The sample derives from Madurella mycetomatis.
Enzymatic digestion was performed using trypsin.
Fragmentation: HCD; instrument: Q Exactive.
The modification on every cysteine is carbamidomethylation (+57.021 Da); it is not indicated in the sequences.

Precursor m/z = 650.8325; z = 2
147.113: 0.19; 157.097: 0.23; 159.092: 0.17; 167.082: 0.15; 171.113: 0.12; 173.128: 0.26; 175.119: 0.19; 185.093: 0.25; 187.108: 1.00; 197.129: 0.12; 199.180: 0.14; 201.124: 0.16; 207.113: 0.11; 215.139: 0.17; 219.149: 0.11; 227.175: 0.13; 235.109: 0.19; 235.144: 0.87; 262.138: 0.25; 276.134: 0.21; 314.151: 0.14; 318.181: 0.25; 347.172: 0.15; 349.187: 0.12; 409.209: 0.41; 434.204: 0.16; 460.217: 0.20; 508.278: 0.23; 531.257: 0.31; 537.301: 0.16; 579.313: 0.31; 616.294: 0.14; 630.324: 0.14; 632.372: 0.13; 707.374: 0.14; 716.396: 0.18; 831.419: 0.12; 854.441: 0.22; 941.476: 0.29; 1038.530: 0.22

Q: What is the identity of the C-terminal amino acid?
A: Lysine (K).

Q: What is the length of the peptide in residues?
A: 11 residues.

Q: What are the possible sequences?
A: YVPSFQAVFDK, confident

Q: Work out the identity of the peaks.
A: 147.113 y1 | 235.144 a2 | 262.138 y2 | 318.181 internal AVF | 347.172 internal FQA | 409.209 y3 | 434.204 internal SFQA | 460.217 internal PSFQ | 508.278 y4 | 531.257 internal PSFQA | 579.313 y5 | 630.324 internal PSFQAV | 707.374 y6 | 854.441 y7 | 941.476 y8 | 1038.530 y9

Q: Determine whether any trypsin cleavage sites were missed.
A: Zero.

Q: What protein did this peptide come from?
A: Pentafunctional AROM polypeptide (MMYC01_210504, A0A175VQK6), residues 56 to 66.